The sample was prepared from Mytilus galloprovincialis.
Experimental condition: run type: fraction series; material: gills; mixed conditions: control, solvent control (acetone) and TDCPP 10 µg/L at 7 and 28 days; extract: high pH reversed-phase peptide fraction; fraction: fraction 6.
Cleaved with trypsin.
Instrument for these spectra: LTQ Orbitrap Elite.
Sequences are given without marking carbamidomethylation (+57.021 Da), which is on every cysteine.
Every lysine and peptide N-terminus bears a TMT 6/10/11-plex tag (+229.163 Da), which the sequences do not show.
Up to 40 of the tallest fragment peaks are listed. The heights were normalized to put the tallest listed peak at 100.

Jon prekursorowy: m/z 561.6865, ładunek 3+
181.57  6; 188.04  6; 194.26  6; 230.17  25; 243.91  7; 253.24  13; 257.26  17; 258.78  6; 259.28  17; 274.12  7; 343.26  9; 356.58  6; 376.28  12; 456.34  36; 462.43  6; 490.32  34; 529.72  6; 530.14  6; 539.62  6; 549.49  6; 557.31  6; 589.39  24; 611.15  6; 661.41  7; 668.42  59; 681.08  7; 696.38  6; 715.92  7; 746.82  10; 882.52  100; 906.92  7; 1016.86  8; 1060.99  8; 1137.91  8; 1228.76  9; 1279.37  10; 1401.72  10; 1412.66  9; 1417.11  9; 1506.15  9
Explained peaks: 376.28 = y1+ +K, 490.32 = y2+ +N, 589.39 = y3+ +V, 343.26 = b1+ +I, 456.34 = b2+ +L, 668.42 = b4+ +PD, 882.52 = b6+ +VD, 230.17 = intact tag
Best match: ILPDVDVLVNK
ID confidence: very high
Mods: only the fixed ones | Mass error: -0.4 ppm | Intensity explained: 54% | From protein: prostaglandin-endoperoxide synthase (MGAL_10B072841, A0A8B6H908) | Location: 157-167 | Order not shown by the fragments: P3-D4, V5-D6, V7-L8